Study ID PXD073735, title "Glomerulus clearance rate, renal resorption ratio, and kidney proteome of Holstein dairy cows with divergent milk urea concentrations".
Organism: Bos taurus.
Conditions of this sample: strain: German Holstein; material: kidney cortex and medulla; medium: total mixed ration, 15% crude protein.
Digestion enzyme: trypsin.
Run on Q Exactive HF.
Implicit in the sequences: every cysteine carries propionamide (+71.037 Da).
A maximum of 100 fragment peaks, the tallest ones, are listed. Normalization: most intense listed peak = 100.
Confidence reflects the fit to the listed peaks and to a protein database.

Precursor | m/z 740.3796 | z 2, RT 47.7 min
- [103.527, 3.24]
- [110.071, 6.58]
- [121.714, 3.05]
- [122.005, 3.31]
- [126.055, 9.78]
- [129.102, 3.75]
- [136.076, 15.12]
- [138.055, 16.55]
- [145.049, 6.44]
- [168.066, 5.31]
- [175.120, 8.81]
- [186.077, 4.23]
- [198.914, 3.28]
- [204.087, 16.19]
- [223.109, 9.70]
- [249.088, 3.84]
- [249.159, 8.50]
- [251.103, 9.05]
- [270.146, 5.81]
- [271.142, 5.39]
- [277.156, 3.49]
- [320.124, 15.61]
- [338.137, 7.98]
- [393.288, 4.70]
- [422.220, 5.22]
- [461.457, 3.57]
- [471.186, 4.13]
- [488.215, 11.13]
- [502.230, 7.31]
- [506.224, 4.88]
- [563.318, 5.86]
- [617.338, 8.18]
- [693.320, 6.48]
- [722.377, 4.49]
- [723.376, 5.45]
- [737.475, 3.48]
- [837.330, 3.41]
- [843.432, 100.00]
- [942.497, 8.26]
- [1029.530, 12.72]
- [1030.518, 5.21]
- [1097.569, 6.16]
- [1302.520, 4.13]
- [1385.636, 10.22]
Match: SYSLSVPETGGVGAR
Posterior probability: 90%
PTMs: none
Error: +5.5 ppm
Bond coverage: 7 of 14
Protein's organism: Bos taurus
Neutral mass: 1478.745 Da
Ion assignments: 175.120 y1 | 617.338 y7 | 843.432 y9 | 422.220 y9²⁺ | 942.497 y10 | 1029.530 y11 | 251.103 b2 | 338.137 b3 | 320.124 b3-H2O | 223.109 a2 | 271.142 int(GGVG) | 136.076 imm(Y)